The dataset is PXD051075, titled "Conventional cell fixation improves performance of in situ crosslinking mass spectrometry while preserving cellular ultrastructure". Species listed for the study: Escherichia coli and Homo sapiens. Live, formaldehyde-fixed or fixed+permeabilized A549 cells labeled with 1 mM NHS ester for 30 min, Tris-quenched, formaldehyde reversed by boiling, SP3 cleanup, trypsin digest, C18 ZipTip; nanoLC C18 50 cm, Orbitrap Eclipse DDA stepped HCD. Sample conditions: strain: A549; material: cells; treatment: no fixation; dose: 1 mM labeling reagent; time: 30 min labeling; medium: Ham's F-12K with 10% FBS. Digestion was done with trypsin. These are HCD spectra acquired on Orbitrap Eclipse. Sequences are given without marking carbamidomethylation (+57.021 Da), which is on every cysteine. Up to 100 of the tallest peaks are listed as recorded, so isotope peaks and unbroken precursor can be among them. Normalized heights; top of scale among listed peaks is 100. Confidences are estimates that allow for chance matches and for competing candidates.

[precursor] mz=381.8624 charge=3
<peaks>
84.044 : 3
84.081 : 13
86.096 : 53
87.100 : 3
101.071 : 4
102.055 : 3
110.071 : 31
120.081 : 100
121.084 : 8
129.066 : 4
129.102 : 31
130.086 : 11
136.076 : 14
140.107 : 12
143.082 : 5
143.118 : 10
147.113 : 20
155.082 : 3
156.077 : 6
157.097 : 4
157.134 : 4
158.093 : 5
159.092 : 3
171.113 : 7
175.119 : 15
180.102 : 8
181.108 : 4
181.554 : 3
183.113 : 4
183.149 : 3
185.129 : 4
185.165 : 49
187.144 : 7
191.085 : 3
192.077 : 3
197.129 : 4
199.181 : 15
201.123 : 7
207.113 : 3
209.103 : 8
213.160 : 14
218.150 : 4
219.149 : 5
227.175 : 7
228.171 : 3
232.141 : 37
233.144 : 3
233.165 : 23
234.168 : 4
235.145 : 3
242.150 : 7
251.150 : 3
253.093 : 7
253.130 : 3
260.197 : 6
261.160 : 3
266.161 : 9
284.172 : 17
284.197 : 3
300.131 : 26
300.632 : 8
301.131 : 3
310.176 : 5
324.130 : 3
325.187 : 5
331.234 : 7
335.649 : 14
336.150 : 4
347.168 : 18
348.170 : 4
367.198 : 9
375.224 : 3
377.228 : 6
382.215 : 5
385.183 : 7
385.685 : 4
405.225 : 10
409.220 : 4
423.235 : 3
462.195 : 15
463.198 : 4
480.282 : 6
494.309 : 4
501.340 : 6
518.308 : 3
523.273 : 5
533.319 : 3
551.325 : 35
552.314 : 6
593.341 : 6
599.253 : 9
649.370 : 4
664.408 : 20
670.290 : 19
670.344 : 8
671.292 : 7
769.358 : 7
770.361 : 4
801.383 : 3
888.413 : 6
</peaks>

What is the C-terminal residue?
Histidine (H).

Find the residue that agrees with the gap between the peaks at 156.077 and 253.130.
A gap of 97.053 fits proline (P), residue mass 97.053.

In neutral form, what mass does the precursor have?
Subtract 1.00728 from the m/z and multiply the result by 3: 1142.565 Da.

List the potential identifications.
VGVSMFNRPH (99%)

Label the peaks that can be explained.
120.081: immonium F; 110.071: immonium H; 129.102: a2; 121.084: immonium F isotope; 670.344: y5; 888.413: y7; 156.077: y1; 523.273: y4; 325.187: b4-H2O; 157.097: b2; 253.130: y2; 228.171: a3; 801.383: y6
Apparently also in the isolation window: FLIVAHDDGR, charge 3, m/z 381.54; its peaks: 175.119: y1; 232.141: y2; 261.160: b2; 347.168: y3; 462.195: y4; 599.253: y5; 670.290: y6; 769.358: y7